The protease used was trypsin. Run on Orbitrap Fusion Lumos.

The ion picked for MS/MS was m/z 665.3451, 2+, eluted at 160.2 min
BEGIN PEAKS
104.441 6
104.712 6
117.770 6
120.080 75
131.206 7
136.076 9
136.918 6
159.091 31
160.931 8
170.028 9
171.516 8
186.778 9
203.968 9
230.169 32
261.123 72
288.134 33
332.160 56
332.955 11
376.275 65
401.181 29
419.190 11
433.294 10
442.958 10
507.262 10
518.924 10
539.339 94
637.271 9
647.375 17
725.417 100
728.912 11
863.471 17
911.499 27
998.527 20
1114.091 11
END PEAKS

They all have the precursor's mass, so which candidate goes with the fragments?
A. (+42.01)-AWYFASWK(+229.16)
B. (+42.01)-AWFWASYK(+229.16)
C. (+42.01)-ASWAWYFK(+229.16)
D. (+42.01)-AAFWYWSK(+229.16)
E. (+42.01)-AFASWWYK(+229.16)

E, which is (+42.01)-AFASWWYK(+229.16). Counting the matched b and y ions gives 1 for A, 2 for B, 1 for C, 3 for D and 8 for E.

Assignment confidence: 0.99
Labelled peaks:
y3: 725.417
y2: 539.339
immonium F: 120.080
b2: 261.123
y1: 376.275
b3: 332.160
cleaved tag: 230.169
immonium W: 159.091
b4-H2O: 401.181
y4: 911.499
y5: 998.527
b4: 419.190
immonium Y: 136.076